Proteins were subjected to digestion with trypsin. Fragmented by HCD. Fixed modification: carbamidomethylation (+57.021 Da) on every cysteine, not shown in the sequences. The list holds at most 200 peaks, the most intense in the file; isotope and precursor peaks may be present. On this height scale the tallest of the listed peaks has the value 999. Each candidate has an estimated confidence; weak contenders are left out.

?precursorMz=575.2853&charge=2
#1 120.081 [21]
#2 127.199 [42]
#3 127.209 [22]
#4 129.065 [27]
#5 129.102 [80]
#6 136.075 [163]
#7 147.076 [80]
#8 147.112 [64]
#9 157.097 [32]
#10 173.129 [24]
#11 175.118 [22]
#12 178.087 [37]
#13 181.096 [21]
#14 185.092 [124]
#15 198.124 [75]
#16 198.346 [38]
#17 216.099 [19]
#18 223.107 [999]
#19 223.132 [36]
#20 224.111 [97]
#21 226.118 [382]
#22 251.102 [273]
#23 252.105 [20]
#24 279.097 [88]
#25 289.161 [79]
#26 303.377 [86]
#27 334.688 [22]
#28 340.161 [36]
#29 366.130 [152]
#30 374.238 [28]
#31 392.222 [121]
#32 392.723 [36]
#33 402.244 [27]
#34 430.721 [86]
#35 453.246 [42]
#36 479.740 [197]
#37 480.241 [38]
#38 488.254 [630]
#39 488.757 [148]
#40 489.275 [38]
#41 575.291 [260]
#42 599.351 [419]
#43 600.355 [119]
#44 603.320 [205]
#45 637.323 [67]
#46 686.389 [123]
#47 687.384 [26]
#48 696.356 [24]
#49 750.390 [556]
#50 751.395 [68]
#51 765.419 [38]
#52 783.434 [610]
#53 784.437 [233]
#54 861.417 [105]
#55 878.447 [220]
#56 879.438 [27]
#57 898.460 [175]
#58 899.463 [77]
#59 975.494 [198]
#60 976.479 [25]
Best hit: SSPQFNSINR, high
Mods: none; Elemental formula: C48H76N16O17; Precursor mass error: -1.2 ppm; Explained intensity: 33%; Measured neutral mass: 1148.556 Da; Order not fixed by the main ion series: none
What each peak is: 120.081: imm(F), 147.076: a2, 175.118: y1, 289.161: y2, 402.244: y3, 430.721: y7-H2O++, 479.740: y8-NH3++, 480.241: y8-NH3++ 13C, 488.254: y8++, 488.757: y8++ 13C, 489.275: y4, 603.320: y5, 750.390: y6, 751.395: y6 13C, 861.417: b8, 878.447: y7, 975.494: y8
Probably co-isolated: SYDPSPQNIK [z=2] - 147.112: y1, 251.102: b2, 366.130: b3, 374.238: y3, 599.351: y5, 783.434: y7, 898.460: y8